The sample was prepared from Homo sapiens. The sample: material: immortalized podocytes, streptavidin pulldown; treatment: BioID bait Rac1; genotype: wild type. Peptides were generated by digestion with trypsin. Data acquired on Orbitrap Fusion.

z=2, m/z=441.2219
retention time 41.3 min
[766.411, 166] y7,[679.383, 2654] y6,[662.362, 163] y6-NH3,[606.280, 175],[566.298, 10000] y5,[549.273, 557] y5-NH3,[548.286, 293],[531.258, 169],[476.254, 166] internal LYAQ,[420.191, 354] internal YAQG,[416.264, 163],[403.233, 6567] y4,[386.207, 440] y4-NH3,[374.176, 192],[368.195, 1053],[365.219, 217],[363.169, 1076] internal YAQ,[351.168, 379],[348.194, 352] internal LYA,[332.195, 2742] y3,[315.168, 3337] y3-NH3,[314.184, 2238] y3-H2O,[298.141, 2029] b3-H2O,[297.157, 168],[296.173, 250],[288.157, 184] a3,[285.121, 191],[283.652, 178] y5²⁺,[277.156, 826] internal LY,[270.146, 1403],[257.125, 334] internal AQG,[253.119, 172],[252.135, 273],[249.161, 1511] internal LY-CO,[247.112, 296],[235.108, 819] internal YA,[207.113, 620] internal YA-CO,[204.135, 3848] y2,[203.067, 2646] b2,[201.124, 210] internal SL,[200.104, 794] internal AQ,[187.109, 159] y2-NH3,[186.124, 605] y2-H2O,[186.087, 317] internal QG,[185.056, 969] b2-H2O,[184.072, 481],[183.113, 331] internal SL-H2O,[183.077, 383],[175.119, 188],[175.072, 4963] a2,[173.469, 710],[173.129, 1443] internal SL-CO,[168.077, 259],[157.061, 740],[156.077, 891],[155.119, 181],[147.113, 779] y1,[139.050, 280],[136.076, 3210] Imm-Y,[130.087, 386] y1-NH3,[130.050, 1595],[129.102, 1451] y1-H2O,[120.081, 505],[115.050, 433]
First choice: DSLYAQGK
Confidence: very strong, 99%
Chemical formula: C38H60N10O14; Calculated monoisotopic mass: 880.4290 Da; Precursor error: +0.2 ppm; Matched intensity: 83%; Backbone bonds with an ion: 7 of 7; Source protein: Large ribosomal subunit protein eL42 (RPL36A, P83881); Measured neutral mass: 880.429 Da; Order taken from the database: none